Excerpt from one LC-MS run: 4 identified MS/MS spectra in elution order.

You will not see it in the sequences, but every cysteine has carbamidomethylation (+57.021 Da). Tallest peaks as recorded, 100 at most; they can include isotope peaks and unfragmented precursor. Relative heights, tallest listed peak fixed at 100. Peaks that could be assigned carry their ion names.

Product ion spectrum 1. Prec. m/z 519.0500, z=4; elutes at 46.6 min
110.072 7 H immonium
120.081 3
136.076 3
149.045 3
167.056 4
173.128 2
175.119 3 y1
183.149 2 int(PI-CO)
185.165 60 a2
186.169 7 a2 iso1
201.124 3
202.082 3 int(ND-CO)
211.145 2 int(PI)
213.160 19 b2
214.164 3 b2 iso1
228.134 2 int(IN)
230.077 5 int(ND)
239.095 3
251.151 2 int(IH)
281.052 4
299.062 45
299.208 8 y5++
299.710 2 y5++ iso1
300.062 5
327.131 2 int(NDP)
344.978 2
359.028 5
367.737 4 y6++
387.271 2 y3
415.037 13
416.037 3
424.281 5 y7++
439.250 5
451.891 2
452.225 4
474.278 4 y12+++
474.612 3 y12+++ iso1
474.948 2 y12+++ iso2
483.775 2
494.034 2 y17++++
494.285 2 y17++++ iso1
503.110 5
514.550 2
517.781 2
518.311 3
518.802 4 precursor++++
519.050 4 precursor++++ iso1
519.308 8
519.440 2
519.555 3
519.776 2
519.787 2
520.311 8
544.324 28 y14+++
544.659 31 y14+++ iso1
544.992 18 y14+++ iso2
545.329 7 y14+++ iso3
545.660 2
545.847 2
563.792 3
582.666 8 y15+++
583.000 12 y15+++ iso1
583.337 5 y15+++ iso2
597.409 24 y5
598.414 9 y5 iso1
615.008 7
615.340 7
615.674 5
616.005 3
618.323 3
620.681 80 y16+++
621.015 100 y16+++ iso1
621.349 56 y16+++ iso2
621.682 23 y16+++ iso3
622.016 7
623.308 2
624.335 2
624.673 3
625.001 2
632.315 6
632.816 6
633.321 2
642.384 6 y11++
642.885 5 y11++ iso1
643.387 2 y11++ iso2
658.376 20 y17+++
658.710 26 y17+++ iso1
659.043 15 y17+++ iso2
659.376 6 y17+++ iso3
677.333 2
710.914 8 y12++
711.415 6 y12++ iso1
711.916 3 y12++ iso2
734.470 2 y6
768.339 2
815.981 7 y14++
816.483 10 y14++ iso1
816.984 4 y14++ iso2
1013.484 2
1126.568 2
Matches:
#1 VINDPIHGHIELHPLLVR isolated at M+1: probable, 90%

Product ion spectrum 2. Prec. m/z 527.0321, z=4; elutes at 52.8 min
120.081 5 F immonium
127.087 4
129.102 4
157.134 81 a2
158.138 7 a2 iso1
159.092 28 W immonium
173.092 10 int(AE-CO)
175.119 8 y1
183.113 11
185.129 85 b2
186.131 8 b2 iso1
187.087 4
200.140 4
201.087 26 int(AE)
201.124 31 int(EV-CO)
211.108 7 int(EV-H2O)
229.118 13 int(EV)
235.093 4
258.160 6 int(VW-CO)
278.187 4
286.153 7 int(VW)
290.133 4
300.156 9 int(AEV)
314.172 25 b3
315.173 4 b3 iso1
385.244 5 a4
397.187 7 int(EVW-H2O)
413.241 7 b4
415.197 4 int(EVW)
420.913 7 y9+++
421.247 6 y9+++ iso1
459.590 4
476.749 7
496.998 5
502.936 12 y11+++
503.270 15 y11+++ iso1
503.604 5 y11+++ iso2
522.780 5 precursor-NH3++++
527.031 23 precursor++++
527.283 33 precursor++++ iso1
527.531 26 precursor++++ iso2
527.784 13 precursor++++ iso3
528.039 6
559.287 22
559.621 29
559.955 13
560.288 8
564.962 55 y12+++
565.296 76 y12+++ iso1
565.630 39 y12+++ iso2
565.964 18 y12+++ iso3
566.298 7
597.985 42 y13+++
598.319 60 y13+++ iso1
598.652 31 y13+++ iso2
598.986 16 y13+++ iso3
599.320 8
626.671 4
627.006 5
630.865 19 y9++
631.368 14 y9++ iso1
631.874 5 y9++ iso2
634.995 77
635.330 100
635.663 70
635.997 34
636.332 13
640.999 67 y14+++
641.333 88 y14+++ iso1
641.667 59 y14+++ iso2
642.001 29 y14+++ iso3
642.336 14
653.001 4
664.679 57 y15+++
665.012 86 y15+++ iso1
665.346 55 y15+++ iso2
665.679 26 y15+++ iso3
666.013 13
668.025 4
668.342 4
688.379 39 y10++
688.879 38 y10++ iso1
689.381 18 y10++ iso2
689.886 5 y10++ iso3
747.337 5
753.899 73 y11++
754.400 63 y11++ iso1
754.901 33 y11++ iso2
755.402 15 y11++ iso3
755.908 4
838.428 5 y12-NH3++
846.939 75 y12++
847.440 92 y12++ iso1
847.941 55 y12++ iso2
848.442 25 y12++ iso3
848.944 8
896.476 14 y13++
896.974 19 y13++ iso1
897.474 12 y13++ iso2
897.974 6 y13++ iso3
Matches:
#1 LAEVWMDSYKKIFYRR: confident, 99%

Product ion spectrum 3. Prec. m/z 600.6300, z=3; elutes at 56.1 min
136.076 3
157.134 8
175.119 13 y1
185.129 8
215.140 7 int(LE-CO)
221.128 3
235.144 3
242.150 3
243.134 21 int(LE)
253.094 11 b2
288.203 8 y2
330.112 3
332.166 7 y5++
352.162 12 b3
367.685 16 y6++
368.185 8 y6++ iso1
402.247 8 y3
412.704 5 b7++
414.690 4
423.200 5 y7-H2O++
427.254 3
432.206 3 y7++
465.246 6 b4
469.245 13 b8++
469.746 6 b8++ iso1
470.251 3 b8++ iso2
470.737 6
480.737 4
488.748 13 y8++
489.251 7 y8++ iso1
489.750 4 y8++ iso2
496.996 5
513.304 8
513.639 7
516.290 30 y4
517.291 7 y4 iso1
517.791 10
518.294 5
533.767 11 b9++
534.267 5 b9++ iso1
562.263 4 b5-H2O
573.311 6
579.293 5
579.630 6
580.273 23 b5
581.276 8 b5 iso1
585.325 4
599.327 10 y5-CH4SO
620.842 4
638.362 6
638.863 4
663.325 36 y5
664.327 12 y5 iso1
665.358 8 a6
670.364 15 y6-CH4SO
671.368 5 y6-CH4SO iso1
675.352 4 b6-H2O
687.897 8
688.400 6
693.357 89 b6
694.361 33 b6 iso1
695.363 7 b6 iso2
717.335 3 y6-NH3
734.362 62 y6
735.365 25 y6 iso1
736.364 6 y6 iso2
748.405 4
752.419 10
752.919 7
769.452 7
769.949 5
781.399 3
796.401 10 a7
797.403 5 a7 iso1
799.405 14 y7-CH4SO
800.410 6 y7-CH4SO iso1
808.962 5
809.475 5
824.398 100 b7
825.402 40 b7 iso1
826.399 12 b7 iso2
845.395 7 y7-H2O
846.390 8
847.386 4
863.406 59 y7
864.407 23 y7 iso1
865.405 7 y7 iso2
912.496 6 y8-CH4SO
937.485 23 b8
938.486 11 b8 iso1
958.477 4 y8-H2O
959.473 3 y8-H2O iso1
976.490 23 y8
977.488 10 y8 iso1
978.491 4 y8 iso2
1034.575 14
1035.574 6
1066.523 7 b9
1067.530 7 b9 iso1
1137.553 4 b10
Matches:
#1 DHVLDLMLEAM(+15.99)NNLR: confident, 98%

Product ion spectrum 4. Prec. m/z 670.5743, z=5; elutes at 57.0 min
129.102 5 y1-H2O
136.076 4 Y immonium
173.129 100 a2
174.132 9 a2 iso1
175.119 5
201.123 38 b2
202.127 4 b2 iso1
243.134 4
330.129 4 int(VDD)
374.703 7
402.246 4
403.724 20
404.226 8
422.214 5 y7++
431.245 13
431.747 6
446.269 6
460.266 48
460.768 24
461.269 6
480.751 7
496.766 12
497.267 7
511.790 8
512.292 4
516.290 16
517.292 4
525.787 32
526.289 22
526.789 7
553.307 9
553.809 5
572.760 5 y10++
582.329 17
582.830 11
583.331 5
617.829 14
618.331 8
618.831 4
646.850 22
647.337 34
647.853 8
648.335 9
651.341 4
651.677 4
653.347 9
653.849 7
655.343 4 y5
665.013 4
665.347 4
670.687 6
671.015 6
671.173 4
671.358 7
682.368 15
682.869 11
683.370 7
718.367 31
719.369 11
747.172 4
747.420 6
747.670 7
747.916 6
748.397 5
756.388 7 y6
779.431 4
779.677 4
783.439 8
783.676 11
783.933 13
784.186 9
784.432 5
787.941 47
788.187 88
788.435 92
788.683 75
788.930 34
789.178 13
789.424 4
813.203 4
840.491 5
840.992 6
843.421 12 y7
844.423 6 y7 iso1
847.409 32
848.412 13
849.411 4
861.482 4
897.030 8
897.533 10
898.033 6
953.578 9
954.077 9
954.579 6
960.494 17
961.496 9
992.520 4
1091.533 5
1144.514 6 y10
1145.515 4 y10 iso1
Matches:
#1 TVYSVLHTTPAILLKEIILVDDASTEEHLK: probable, 90%

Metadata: The sample comes from Homo sapiens. The protein sample was treated with trypsin for digestion. The experiment used HCD for fragmentation.